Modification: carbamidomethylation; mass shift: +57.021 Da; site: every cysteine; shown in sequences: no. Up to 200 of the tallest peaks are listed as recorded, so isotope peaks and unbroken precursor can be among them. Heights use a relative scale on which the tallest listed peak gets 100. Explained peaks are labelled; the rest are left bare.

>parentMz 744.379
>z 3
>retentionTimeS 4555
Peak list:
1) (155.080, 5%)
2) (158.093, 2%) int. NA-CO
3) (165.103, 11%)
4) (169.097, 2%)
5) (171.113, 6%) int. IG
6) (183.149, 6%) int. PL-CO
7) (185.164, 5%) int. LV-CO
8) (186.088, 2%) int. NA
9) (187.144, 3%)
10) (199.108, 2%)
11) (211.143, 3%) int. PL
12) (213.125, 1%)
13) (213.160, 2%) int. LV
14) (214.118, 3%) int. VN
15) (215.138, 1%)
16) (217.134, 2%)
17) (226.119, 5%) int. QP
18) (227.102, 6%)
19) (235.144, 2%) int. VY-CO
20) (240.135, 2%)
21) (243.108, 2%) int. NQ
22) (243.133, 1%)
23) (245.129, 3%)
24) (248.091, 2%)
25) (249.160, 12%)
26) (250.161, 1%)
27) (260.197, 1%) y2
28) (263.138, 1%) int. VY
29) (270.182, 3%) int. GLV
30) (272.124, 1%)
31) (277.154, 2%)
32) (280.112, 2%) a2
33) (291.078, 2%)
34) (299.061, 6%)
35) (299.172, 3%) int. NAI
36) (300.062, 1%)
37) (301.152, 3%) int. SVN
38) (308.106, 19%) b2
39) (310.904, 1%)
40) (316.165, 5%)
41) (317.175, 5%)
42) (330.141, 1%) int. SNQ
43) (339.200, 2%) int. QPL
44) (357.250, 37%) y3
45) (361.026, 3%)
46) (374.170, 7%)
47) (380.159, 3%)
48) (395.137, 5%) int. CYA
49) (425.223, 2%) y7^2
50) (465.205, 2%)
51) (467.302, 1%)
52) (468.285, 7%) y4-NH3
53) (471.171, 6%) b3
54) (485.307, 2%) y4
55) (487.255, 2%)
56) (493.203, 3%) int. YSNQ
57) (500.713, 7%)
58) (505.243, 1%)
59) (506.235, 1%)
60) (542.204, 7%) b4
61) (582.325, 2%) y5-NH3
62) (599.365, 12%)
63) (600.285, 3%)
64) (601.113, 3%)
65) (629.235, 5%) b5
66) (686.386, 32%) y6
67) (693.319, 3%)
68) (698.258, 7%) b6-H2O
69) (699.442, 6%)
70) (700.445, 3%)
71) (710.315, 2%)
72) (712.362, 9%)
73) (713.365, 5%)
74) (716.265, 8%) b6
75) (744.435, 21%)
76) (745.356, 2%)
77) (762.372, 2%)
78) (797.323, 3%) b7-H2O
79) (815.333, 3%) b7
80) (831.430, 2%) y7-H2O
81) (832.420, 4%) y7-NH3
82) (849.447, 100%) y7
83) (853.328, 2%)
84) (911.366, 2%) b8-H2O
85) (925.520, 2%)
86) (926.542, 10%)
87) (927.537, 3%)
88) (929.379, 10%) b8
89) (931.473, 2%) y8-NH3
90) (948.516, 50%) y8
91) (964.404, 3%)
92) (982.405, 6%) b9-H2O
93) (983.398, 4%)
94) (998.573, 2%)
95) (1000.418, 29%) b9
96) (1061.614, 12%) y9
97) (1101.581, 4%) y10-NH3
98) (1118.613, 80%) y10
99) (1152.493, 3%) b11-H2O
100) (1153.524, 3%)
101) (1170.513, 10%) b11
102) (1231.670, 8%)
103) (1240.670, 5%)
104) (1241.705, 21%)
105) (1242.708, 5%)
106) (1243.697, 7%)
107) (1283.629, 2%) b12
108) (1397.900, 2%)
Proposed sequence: FCYASSVNAIGLVYSNQPLK
Reliability: very high, 99%
Mods: only the fixed ones
Share of listed intensity explained: 67%
From protein: NAD-dependent epimerase/dehydratase domain-containing protein (SMACR_08813, A0A8S8ZDX6)
Residues: 108-127
Taxon: Sordaria macrospora
Precursor neutral mass: 2230.115 Da

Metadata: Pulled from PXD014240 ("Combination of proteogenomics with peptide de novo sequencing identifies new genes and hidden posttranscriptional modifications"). The sample material stems from Sordaria macrospora. Sample conditions: strain: R19027 (wild type); genotype: wild type; genome: PRJNA391581; material: mycelium; time: 7 days; medium: BMM liquid medium; method: trypsin digestion, pH 8. The enzyme used for digestion was trypsin.